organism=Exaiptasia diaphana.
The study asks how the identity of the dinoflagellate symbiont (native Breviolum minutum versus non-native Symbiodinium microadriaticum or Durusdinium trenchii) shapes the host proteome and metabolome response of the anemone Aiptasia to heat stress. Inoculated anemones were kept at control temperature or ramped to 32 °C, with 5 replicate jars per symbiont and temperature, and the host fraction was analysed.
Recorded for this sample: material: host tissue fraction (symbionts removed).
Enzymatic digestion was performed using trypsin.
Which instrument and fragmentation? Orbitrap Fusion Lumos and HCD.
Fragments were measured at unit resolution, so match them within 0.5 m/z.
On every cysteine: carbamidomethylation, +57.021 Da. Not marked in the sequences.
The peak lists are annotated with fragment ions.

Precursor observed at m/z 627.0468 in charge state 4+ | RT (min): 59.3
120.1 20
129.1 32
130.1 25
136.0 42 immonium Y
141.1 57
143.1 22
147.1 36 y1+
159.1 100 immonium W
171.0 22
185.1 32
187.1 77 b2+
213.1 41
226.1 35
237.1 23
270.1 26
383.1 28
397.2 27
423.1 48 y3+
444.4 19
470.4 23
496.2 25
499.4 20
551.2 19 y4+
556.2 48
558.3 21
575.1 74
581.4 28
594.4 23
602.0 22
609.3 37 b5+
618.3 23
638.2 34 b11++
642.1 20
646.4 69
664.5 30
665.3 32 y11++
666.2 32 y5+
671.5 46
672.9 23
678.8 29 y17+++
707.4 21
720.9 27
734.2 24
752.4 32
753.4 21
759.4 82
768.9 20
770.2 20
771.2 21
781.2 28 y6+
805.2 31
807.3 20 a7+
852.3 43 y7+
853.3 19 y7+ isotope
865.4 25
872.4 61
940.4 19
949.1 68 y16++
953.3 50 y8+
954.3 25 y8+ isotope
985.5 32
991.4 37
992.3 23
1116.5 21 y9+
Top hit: GEWVHPEIDNPDYTADDKLYK
Probability correct: 0.99
Formula: C113H161N27O38 | Error: +3.4 ppm | Explained intensity: 35% | Bond coverage: 13 of 20 | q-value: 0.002 | Protein match: Calreticulin (A0A913X949) | Residues: 286-306 | Order taken from the database: G1-E2, W3-V4, P6-N10, L19-Y20